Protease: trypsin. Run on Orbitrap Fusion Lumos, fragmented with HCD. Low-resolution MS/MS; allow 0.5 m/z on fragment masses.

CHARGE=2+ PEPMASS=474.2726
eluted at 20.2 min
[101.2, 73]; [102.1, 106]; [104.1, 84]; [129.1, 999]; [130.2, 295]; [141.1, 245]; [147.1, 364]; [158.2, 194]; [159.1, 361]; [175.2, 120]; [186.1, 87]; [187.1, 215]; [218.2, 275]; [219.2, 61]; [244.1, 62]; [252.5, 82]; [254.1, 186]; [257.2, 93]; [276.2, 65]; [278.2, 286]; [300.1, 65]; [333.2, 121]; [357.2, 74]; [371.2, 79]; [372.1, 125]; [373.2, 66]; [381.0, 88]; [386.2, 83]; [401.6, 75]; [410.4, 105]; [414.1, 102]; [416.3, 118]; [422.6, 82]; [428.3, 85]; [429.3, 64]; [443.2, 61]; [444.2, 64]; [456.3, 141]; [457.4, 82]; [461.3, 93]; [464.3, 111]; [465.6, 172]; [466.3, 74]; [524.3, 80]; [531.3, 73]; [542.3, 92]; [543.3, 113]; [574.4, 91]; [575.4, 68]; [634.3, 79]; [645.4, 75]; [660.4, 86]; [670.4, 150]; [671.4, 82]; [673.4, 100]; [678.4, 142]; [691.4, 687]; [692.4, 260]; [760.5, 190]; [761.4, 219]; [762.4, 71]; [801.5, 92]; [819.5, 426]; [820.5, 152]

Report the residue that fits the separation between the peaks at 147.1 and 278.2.
The match is methionine (M): gap 131.1, residue mass 131.0.

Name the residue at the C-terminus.
The residue is lysine (K).

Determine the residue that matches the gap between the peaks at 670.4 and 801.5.
Taking the difference yields 131.1, in agreement with methionine (M), residue mass 131.0.

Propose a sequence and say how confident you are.
KKGGLGEMK
Probability: 0.99

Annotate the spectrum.
y1 147.1 | y2 278.2 | y4 464.3 | y6 634.3 | y7 691.4 | y8 819.5 | y8^2 410.4 | b2 257.2 | b4 371.2 | b7 670.4 | b8 801.5 | y1-18 129.1 | y7-18 673.4 | b6-17 524.3 | a1 101.2 | a5 456.3 | parent-18^2 465.6 | immonium M 104.1 | b7 isotope 671.4 | y7 isotope 692.4 | y8 isotope 820.5

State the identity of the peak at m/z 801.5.
Ion: b8. m/z: 801.5. Corresponds to the first 8 residues (KKGGLGEM), charge 1+.

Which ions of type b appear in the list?
b2, b4, b7 and b8.

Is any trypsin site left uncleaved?
2 in total, after K1 and K2.

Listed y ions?
y1, y2, y4, y6, y7 and y8.